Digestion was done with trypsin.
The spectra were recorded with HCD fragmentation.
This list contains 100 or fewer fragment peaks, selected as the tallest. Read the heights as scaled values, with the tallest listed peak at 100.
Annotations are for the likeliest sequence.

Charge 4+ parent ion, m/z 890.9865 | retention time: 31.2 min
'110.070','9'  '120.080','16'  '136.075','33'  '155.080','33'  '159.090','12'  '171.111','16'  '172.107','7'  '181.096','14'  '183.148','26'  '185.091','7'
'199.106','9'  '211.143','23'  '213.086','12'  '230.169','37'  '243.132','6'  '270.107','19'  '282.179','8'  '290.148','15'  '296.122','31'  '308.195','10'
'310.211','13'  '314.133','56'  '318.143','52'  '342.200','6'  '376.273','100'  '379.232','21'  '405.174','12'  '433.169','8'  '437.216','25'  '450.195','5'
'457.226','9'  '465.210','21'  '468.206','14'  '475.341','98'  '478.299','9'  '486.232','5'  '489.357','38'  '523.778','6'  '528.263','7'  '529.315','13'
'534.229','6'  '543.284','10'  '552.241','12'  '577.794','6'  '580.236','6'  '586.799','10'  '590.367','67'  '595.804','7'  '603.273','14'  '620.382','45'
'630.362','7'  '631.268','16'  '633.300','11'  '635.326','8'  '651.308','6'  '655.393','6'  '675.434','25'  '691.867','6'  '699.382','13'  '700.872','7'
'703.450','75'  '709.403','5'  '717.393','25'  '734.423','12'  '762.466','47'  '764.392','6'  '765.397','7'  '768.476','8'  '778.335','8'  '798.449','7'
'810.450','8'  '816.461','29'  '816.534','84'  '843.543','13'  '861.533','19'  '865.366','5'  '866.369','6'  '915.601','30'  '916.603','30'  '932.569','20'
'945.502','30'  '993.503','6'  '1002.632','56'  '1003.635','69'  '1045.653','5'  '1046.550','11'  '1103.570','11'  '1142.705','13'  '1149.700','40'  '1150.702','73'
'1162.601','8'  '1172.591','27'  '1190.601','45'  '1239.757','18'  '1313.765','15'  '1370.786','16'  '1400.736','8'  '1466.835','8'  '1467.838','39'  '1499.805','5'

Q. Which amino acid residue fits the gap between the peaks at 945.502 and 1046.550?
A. The difference is 101.048, which corresponds to threonine (T), residue mass 101.048.

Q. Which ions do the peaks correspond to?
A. y1+ at 376.273 | y2+ at 489.357 | y3+ at 675.434 | y4+ at 762.466 | y5+ at 861.533 | y6+ at 932.569 | y7+ at 1045.653 | y8+ at 1142.705 | y9+ at 1239.757 | y9++ at 620.382 | b3+ at 529.315 | b4+ at 630.362 | b5+ at 717.393 | b6+ at 816.461 | b7+ at 945.502 | b8+ at 1046.550 | b9+ at 1103.570 | b10+ at 1190.601 | b12+ at 1400.736 | b13+ at 1499.805 | y12-H2O+ at 1466.835 | y12-NH3+ at 1467.838 | y12-NH3++ at 734.423 | b5-H2O+ at 699.382 | b6-H2O+ at 798.449 | b10-H2O+ at 1172.591 | a10+ at 1162.601 | PIA internal at 282.179 | PPI internal at 308.195 | PIV internal at 310.211 | VLE internal at 342.200 | PPIA internal at 379.232 | PPIAV internal at 478.299 | immonium Y at 136.075 | immonium W at 159.090 | whole tag at 230.169

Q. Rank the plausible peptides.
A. [TMT6plex]-LADTSVETGSPIVLEATYSGTPPIAVSWLK[TMT6plex] [secure, 99%]

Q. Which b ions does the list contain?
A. b3, b4, b5, b6, b7, b8, b9, b10, b12 and b13.

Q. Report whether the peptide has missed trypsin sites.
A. None were missed.

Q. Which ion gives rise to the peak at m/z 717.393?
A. m/z 717.393 is assigned as b5+, that is, the first 5 residues (LADTS), charge 1+.